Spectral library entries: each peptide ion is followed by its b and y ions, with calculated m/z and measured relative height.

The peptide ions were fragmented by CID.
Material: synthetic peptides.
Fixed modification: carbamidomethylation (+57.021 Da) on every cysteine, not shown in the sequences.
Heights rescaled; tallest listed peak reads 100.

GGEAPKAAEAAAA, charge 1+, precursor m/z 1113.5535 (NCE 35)
mz 540.28 intensity 5 "b6+";
mz 611.31 intensity 11 "b7+";
mz 682.35 intensity 14 "b8+";
mz 799.43 intensity 39 "y9+";
mz 811.39 intensity 23 "b9+";
mz 870.47 intensity 17 "y10+";
mz 882.43 intensity 29 "b10+";
mz 953.47 intensity 66 "b11+";
mz 999.51 intensity 1 "y11+";
mz 1024.51 intensity 100 "b12+"

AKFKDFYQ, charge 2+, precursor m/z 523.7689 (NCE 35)
mz 200.14 intensity 18 "b2+";
mz 238.15 intensity 2 "b4++";
mz 295.67 intensity 5 "b5++";
mz 310.14 intensity 15 "y2+";
mz 347.21 intensity 8 "b3+";
mz 424.20 intensity 2 "y6++";
mz 450.73 intensity 6 "b7++";
mz 457.21 intensity 14 "y3+";
mz 475.30 intensity 12 "b4+";
mz 488.25 intensity 18 "y7++";
mz 572.24 intensity 16 "y4+";
mz 590.33 intensity 16 "b5+";
mz 700.33 intensity 16 "y5+";
mz 737.40 intensity 11 "b6+";
mz 847.40 intensity 100 "y6+";
mz 900.46 intensity 57 "b7+"

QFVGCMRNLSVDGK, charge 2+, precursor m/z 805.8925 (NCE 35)
mz 319.16 intensity 25 "y3+";
mz 375.20 intensity 8 "b3+";
mz 418.23 intensity 8 "y4+";
mz 505.26 intensity 25 "y5+";
mz 618.35 intensity 25 "y6+";
mz 668.33 intensity 33 "y12++";
mz 704.33 intensity 17 "b12++";
mz 723.30 intensity 17 "b6+";
mz 732.39 intensity 50 "y7+";
mz 741.86 intensity 58 "y13++";
mz 879.40 intensity 17 "b7+";
mz 888.49 intensity 8 "y8+";
mz 993.44 intensity 17 "b8+";
mz 1019.53 intensity 17 "y9+";
mz 1106.52 intensity 33 "b9+";
mz 1193.56 intensity 17 "b10+";
mz 1236.58 intensity 33 "y11+";
mz 1292.62 intensity 33 "b11+";
mz 1335.65 intensity 17 "y12+";
mz 1407.65 intensity 100 "b12+"

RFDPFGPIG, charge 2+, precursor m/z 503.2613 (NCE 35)
mz 286.18 intensity 12 "y3+";
mz 304.18 intensity 2 "b2+";
mz 343.20 intensity 15 "y4+";
mz 409.20 intensity 46 "b7++";
mz 419.20 intensity 11 "b3+";
mz 465.75 intensity 100 "b8++";
mz 587.32 intensity 8 "y6+";
mz 663.32 intensity 26 "b5+";
mz 720.35 intensity 40 "b6+"

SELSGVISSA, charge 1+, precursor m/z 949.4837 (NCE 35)
mz 330.17 intensity 5 "b3+";
mz 377.20 intensity 2 "y4+";
mz 417.20 intensity 2 "b4+";
mz 474.22 intensity 3 "b5+";
mz 476.27 intensity 2 "y5+";
mz 533.29 intensity 4 "y6+";
mz 573.29 intensity 71 "b6+";
mz 620.33 intensity 12 "y7+";
mz 686.37 intensity 100 "b7+";
mz 733.41 intensity 16 "y8+";
mz 773.40 intensity 52 "b8+";
mz 860.44 intensity 63 "b9+"

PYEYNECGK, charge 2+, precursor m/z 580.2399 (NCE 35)
mz 204.13 intensity 2 "y2+";
mz 261.12 intensity 24 "b2+";
mz 364.16 intensity 12 "y3+";
mz 390.17 intensity 19 "b3+";
mz 493.21 intensity 8 "y4+";
mz 531.71 intensity 4 "y8++";
mz 553.23 intensity 12 "b4+";
mz 607.25 intensity 17 "y5+";
mz 667.27 intensity 3 "b5+";
mz 770.31 intensity 54 "y6+";
mz 796.31 intensity 7 "b6+";
mz 899.36 intensity 100 "y7+";
mz 956.35 intensity 3 "b7+";
mz 1013.37 intensity 2 "b8+";
mz 1062.42 intensity 29 "y8+"

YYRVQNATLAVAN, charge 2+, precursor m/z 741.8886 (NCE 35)
mz 303.17 intensity 4 "y3+";
mz 327.13 intensity 4 "b2+";
mz 374.20 intensity 5 "y4+";
mz 412.71 intensity 3 "b6++";
mz 483.24 intensity 12 "b3+";
mz 487.29 intensity 3 "y5+";
mz 555.29 intensity 4 "b9++";
mz 582.30 intensity 32 "b4+";
mz 588.34 intensity 4 "y6+";
mz 590.81 intensity 44 "b10++";
mz 640.34 intensity 91 "b11++";
mz 659.37 intensity 4 "y7+";
mz 675.86 intensity 100 "b12++";
mz 710.36 intensity 21 "b5+";
mz 824.40 intensity 4 "b6+";
mz 895.44 intensity 5 "b7+";
mz 901.47 intensity 3 "y9+";
mz 996.49 intensity 3 "b8+";
mz 1000.54 intensity 3 "y10+";
mz 1109.57 intensity 17 "b9+";
mz 1180.61 intensity 20 "b10+";
mz 1279.68 intensity 18 "b11+"

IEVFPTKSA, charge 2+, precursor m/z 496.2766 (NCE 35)
mz 177.09 intensity 5 "y2+";
mz 243.13 intensity 89 "b2+";
mz 305.18 intensity 5 "y3+";
mz 342.20 intensity 44 "b3+";
mz 375.21 intensity 5 "y7++";
mz 406.23 intensity 4 "y4+";
mz 408.24 intensity 2 "b7++";
mz 439.73 intensity 3 "y8++";
mz 451.75 intensity 34 "b8++";
mz 489.27 intensity 22 "b4+";
mz 503.28 intensity 55 "y5+";
mz 586.32 intensity 2 "b5+";
mz 650.35 intensity 65 "y6+";
mz 687.37 intensity 3 "b6+";
mz 749.42 intensity 100 "y7+";
mz 815.47 intensity 13 "b7+";
mz 878.46 intensity 4 "y8+";
mz 902.50 intensity 2 "b8+"

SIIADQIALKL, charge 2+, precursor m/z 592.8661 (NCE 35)
mz 201.12 intensity 16 "b2+";
mz 260.20 intensity 100 "y2+";
mz 314.21 intensity 19 "b3+";
mz 373.28 intensity 16 "y3+";
mz 385.24 intensity 10 "b4+";
mz 444.32 intensity 13 "y4+";
mz 492.81 intensity 39 "y9++";
mz 500.27 intensity 13 "b5+";
mz 557.40 intensity 6 "y5+";
mz 628.33 intensity 10 "b6+";
mz 741.41 intensity 26 "b7+";
mz 800.49 intensity 6 "y7+";
mz 812.45 intensity 13 "b8+";
mz 871.52 intensity 10 "y8+";
mz 925.54 intensity 71 "b9+";
mz 984.61 intensity 6 "y9+";
mz 1053.63 intensity 3 "b10+"

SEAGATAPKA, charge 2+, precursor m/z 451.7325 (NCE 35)
mz 217.08 intensity 55 "b2+";
mz 218.15 intensity 8 "y2+";
mz 288.12 intensity 16 "b3+";
mz 315.20 intensity 26 "y3+";
mz 343.70 intensity 4 "y8++";
mz 345.14 intensity 4 "b4+";
mz 386.24 intensity 20 "y4+";
mz 407.21 intensity 61 "b9++";
mz 408.22 intensity 3 "y9++";
mz 416.18 intensity 22 "b5+";
mz 487.29 intensity 27 "y5+";
mz 517.23 intensity 11 "b6+";
mz 558.32 intensity 6 "y6+";
mz 588.26 intensity 14 "b7+";
mz 615.35 intensity 29 "y7+";
mz 685.32 intensity 3 "b8+";
mz 686.38 intensity 100 "y8+";
mz 813.41 intensity 2 "b9+"